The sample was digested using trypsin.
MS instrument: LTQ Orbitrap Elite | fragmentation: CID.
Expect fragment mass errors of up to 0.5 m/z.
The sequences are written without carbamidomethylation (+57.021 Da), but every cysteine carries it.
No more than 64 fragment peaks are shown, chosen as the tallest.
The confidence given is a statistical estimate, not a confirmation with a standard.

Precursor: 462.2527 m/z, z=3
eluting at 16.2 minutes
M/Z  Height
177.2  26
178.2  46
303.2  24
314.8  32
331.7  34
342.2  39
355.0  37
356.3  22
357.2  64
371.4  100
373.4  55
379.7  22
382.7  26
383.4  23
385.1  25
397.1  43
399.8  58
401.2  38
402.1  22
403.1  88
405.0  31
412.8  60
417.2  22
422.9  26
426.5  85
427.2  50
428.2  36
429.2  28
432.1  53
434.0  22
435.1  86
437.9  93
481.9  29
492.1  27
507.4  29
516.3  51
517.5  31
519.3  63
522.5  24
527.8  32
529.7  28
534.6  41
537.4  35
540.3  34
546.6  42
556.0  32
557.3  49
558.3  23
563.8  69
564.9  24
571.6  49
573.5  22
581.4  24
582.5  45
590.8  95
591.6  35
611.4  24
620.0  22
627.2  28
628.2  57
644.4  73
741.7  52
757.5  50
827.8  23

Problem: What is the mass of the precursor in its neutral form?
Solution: From (m/z − 1.00728) × 3 we get 1383.736 Da.

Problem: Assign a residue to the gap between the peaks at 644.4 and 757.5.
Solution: The gap amounts to 113.1; the matching residue is leucine or isoleucine (L/I) at residue mass 113.1.

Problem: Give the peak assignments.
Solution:
403.1	y(3)
516.3	y(4)
644.4	y(5)
757.5	y(6)
379.7	y(6)^2+
590.8	y(10)^2+
557.3	b(5)
628.2	b(6)
314.8	b(6)^2+
371.4	b(7)^2+
435.1	b(8)^2+
492.1	b(9)^2+
385.1	y(3)-H2O
177.2	a(2)
558.3	b(5) 13C

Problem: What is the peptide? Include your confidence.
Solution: GFKSHALQLNNR
Est. probability: 0.99
Next best: n/a

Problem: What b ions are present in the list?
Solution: b5, b6, b7, b8 and b9.

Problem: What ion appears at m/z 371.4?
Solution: m/z 371.4 represents b(7)^2+, namely the first 7 residues (GFKSHAL), charge 2+.

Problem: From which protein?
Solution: Complement C4-A (C4A, P0C0L4), residues 1338 to 1349; number of other genes with the same peptide: 1.

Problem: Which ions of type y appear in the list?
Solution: y3, y4, y5, y6 and y10.